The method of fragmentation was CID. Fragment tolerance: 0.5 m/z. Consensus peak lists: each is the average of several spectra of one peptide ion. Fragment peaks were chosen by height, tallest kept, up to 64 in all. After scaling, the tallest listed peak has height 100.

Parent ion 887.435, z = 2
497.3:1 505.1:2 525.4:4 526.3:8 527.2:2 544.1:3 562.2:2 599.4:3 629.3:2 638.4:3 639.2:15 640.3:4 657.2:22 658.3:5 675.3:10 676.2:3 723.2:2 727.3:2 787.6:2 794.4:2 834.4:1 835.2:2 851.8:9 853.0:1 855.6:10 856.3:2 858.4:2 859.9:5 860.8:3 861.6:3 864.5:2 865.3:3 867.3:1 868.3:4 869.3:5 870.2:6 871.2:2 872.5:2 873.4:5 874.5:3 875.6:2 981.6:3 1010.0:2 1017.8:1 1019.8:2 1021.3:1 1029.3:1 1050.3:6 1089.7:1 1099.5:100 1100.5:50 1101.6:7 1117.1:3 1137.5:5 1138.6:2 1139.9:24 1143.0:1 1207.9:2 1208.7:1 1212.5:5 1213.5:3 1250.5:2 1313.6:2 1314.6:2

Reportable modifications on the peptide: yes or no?
No modification to report.

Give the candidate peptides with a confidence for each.
SIEMTIPQFQNFYR
Assignment confidence: 99%

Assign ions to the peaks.
544.1	b(5)-H2O
599.4	y(4)
657.2	b(6)-H2O
658.3	b(6)-H2O M+1
675.3	b(6)
676.2	b(6) M+1
727.3	y(5)
1099.5	y(8)
1100.5	y(8) M+1
1212.5	y(9)
1213.5	y(9) M+1

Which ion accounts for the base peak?
m/z 1099.5 is labelled y(8), which refers to the last 8 residues (PQFQNFYR), charge 1+.